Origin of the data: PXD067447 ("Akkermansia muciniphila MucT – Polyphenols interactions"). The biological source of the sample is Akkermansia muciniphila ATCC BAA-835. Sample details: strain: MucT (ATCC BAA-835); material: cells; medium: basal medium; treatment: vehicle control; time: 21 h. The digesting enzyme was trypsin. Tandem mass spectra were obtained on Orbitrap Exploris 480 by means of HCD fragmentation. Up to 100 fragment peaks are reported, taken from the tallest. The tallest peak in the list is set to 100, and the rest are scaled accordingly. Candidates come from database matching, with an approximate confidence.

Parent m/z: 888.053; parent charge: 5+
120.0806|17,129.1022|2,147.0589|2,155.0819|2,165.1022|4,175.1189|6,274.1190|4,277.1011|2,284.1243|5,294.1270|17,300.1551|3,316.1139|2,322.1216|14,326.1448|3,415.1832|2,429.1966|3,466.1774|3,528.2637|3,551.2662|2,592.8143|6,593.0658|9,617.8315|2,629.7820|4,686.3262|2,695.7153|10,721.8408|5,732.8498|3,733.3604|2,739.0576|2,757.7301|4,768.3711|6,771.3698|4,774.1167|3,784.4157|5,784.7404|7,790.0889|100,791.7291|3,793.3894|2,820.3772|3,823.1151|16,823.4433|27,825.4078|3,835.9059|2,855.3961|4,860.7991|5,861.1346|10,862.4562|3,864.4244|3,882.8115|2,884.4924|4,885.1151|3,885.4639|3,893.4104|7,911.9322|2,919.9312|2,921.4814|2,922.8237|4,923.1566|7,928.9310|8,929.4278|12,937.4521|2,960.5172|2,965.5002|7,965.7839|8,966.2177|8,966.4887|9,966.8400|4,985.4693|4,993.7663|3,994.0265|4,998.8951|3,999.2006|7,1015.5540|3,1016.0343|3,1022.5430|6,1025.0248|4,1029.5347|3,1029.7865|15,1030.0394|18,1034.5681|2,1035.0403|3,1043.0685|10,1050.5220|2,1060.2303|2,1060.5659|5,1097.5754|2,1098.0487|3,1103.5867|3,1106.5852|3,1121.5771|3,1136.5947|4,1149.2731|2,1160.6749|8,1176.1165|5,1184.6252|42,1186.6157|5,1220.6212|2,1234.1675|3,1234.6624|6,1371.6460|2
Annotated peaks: 175.1189 is y(1) +R | 1043.0685 is y(17)(2+) | 695.7153 is y(17)(3+) | 757.7301 is y(19)(3+) +GE | 1184.6252 is y(20)(2+) +P | 790.0889 is y(20)(3+) | 1234.1675 is y(21)(2+) +V | 823.1151 is y(21)(3+) | 860.7991 is y(22)(3+) +L | 884.4924 is y(23)(3+) +A | 922.8237 is y(24)(3+) +D | 1022.5430 is y(27)(3+) +AVE | 1060.2303 is y(28)(3+) +I | 1186.6157 is y(31)(3+) +IHE | 322.1216 is b(2) +FC[+71.0371] | 466.1774 is b(4) +GS | 629.7820 is b(11)(2+) | 1371.6460 is b(12) +I | 686.3262 is b(12)(2+) | 721.8408 is b(13)(2+) +A | 771.3698 is b(14)(2+) +V | 835.9059 is b(15)(2+) +E | 893.4104 is b(16)(2+) +D | 928.9310 is b(17)(2+) +A | 985.4693 is b(18)(2+) +L | 1034.5681 is y(17)-NH3(2+) | 1176.1165 is y(20)-NH3(2+) | 919.9312 is b(17)-H2O(2+) | 294.1270 is a(2) | 155.0819 is int. PG | 274.1190 is int. WS | 284.1243 is int. PGE | 300.1551 is int. AVE | 316.1139 is int. EDA | 415.1832 is int. AVED | 429.1966 is int. EDAL | 120.0806 is immonium F | 823.4433 is y(21)(3+) M+1 | 861.1346 is y(22)(3+) M+1 | 923.1566 is y(24)(3+) M+1 | 929.4278 is b(17)(2+) M+1 | 1060.5659 is y(28)(3+) M+1 | 1234.6624 is y(21)(2+) M+1
Putative peptide: FC[+71.0371]GSLGDQIHEIAVEDALVPGEPFWSNYVRGVLANLHRR
Match confidence: tentative, 40%
Other candidates: none of these (tentative, 60%)
Precursor neutral mass: 4435.229 Da